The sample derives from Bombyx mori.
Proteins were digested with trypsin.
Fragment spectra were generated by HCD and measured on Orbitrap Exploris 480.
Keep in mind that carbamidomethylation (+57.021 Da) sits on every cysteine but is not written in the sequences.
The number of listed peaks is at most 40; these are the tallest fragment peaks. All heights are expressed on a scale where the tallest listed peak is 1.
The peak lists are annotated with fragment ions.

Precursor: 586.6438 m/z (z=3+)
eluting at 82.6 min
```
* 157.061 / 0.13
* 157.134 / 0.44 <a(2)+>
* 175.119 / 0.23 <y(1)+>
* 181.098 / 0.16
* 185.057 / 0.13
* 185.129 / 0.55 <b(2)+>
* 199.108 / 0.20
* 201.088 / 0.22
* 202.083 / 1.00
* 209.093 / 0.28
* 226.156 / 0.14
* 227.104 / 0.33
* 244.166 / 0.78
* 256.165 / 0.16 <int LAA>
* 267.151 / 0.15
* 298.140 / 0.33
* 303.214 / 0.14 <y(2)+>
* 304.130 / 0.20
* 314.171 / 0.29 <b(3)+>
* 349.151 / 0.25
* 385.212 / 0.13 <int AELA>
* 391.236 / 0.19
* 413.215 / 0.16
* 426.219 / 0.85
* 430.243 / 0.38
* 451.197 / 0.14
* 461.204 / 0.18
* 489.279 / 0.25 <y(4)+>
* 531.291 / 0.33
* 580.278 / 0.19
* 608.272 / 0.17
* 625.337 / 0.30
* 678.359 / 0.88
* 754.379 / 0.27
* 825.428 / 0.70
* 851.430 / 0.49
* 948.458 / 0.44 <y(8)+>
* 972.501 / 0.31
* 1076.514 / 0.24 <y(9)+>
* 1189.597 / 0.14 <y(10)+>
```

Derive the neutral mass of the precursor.
Subtract 1.00728 from the m/z and multiply the result by 3: 1756.910 Da.

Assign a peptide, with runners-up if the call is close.
IAELAALQGTWDGEKR
Posterior probability: 99%
Lower-ranked matches: none close

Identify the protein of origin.
Ubiquitin carboxyl-terminal hydrolase (A0A8R2AHL9), residues 156 to 171.

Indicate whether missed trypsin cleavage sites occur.
missed=1; after K15.